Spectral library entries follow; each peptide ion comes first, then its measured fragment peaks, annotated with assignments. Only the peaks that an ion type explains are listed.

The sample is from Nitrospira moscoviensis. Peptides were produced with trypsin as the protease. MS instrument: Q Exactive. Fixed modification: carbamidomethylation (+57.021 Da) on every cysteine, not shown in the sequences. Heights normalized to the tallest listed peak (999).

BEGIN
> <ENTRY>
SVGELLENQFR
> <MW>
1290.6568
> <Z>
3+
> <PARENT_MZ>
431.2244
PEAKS
(101.07, 73) (imm(Q))
(102.06, 382) (imm(E))
(112.09, 99) (imm(R-NH3))
(120.08, 139) (imm(F))
(159.11, 999) (a2)
(175.12, 284) (y1)
(187.07, 320) (int(GE))
(187.11, 257) (b2)
(227.17, 99) (int(LL))
(243.11, 87) (int(NQ))
(243.13, 116) (int(EL))
(244.13, 111) (b3)
(300.15, 238) (int(GEL))
(305.16, 87) (y2-NH3)
(322.19, 181) (y2)
(355.16, 82) (b4-H2O)
(450.24, 123) (y3)
(468.24, 79) (b5-H2O)
(547.26, 107) (y4-NH3)
(564.28, 369) (y4)
(675.32, 116) (y5-H2O)
(676.30, 130) (y5-NH3)
(693.33, 277) (y5)
END
Assignment confidence: 0.99

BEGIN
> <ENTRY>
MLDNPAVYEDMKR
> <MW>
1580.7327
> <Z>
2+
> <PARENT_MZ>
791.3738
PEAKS
(136.07, 474) (imm(Y))
(158.09, 171) (y1-NH3)
(169.10, 173) (int(PA))
(175.12, 913) (y1)
(217.14, 999) (a2)
(245.13, 332) (b2)
(268.16, 285) (int(PAV))
(360.16, 252) (b3)
(398.17, 306) (int(DNPA))
(434.25, 312) (y3)
(554.78, 247) (y9++)
(841.38, 696) (y6)
(940.45, 354) (y7)
(1011.49, 274) (y8)
(1108.54, 820) (y9)
(1337.61, 220) (y11)
END
Assignment confidence: 0.99